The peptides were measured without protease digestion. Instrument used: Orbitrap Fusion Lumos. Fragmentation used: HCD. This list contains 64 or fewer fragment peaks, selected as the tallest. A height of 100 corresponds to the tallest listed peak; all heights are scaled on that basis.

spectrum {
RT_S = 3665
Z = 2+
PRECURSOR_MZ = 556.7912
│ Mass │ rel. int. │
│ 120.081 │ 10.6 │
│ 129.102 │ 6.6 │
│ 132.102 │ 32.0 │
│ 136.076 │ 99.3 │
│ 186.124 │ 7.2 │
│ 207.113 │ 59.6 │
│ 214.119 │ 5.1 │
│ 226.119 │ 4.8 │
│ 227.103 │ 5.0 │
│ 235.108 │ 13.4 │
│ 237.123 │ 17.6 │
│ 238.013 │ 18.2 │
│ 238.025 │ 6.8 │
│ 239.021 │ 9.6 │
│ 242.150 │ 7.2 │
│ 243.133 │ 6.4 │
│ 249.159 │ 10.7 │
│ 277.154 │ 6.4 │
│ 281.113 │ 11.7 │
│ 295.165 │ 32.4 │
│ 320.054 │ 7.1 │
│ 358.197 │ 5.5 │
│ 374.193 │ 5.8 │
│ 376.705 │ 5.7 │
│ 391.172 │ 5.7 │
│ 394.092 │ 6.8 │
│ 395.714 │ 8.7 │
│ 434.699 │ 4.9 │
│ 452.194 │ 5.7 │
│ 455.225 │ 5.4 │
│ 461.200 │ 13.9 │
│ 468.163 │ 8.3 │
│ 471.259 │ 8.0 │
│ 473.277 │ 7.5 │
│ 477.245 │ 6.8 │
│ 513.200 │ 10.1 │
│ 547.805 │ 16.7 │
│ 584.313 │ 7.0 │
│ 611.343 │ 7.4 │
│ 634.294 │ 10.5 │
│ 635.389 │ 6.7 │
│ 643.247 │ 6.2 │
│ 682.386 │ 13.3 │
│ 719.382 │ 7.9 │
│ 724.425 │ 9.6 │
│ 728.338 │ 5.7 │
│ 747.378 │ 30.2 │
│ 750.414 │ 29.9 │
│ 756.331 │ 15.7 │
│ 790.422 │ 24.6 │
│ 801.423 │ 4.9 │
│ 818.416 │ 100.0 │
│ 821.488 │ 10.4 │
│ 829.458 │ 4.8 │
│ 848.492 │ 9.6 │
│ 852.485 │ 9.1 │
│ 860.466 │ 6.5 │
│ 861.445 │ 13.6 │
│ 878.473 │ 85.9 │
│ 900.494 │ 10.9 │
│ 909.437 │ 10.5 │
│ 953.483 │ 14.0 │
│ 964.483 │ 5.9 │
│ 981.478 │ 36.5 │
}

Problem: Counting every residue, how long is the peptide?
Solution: 9 amino acid residues.

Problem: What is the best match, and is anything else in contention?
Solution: AYQDRLAYL 99%

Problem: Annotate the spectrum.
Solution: 132.102 (y1), 136.076 (Imm-Y), 207.113 (a2), 235.108 (b2), 277.154 (y2-H2O), 295.165 (y2), 374.193 (b6^2+), 634.294 (b5), 635.389 (y5), 719.382 (a6), 747.378 (b6), 750.414 (y6), 790.422 (a7), 818.416 (b7), 860.466 (y7-H2O), 861.445 (y7-NH3), 878.473 (y7), 953.483 (a8), 981.478 (b8)

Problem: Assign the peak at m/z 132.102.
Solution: m/z 132.102, ion y1, the last residue (L), charge 1+.

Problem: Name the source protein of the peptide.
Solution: Ras GTPase-activating-like protein IQGAP1 (IQGAP1, P46940), residues 794 to 802.